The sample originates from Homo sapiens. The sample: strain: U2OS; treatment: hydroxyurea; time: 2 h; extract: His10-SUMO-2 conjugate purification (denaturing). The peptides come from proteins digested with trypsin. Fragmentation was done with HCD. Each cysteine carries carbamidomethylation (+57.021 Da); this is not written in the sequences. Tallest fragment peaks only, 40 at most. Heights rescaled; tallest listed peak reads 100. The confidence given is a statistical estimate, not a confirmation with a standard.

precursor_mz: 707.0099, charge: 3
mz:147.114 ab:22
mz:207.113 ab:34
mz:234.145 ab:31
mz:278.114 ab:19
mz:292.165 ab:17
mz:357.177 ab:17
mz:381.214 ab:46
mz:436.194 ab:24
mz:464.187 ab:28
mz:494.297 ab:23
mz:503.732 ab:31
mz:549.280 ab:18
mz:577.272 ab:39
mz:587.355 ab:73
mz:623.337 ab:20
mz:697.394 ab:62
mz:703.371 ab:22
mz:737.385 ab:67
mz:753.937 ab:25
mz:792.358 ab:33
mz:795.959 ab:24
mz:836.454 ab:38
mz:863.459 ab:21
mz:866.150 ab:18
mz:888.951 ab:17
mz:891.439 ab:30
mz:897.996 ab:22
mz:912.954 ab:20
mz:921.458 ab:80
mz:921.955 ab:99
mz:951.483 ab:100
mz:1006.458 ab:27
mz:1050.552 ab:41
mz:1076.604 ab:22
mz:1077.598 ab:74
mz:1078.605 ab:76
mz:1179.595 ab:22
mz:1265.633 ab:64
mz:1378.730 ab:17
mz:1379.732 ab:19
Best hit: (carb)-AYPDNHLSQVDVNELFSK - 0.99
PTMs: carbamylation on the N-terminus; Chemical formula: C93H139N25O32; Calculated monoisotopic mass: 2118.0018 Da; Bond coverage: 12 of 17; Source protein: Pre-mRNA cleavage complex 2 protein Pcf11 (PCF11, O94913); Taxon: Homo sapiens; Order not shown by the fragments: A1-Y2, P3-H6, S8-Q9
Fragment ions: 147.114 is y1, 234.145 is y2, 278.114 is b2, 357.177 is int(NEL), 381.214 is y3, 464.187 is int(PDNH), 494.297 is y4, 577.272 is int(PDNHL), 623.337 is y5, 737.385 is y6, 836.454 is y7, 912.954 is y16-NH3++, 921.458 is y16++, 921.955 is y16++ M+1, 951.483 is y8, 1050.552 is y9, 1265.633 is y11, 1378.730 is y12, 1379.732 is y12 M+1